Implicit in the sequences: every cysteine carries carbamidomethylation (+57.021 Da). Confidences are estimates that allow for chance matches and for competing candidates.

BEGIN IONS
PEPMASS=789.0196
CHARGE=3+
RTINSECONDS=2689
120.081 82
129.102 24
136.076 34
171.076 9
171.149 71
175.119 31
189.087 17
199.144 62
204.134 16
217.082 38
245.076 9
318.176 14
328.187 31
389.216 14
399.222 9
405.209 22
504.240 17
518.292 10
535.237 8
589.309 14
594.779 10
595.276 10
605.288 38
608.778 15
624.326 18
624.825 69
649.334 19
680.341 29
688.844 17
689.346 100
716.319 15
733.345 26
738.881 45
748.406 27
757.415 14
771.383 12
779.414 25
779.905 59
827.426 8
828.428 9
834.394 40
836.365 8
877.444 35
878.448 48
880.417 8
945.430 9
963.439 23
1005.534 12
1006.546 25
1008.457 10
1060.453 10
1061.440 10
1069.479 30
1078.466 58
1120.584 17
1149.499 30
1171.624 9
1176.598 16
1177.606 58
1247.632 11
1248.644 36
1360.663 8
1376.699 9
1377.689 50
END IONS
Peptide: TDYSKTTTGNFADETQTDANGK [very high, 99%]
Modified residues: none
Chemical formula: C97H149N27O42
Monoisotopic mass: 2364.0353 Da
Error: +0.7 ppm
Intensity explained: 35%
Bond coverage: 13 of 21
Order not fixed by the main ion series: T1-D2, Y3-K5, T6-N10, G21-K22
Peak annotations: 120.081 is immonium F | 1078.466 is y10 | 834.394 is y8 | 605.288 is y6 | 217.082 is b2 | 136.076 is immonium Y | 1069.479 is b10 | 1149.499 is y11 | 733.345 is y7 | 129.102 is y1-H2O | 963.439 is y9 | 504.240 is y5 | 189.087 is a2 | 204.134 is y2 | 608.778 is b11++ | 716.319 is y7-NH3 | 389.216 is y4 | 318.176 is y3 | 1061.440 is y10-NH3 | 595.276 is b5 | 1060.453 is y10-H2O | 945.430 is y9-H2O | 535.237 is b10++
Probably co-isolated: VVEAGNKEVMITER [z=2] - 175.119 is y1 | 199.144 is b2 | 328.187 is b3 | 399.222 is b4 | 405.209 is y3 | 518.292 is y4 | 649.334 is y5 | 748.406 is y6 | 827.426 is b8 | 877.444 is y7 | 1005.534 is y8 | 1176.598 is y10 | 1247.632 is y11

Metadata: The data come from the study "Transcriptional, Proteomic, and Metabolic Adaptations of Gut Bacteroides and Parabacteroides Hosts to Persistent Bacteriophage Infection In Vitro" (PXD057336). Digest: trypsin. These are HCD spectra acquired on Orbitrap Exploris 480.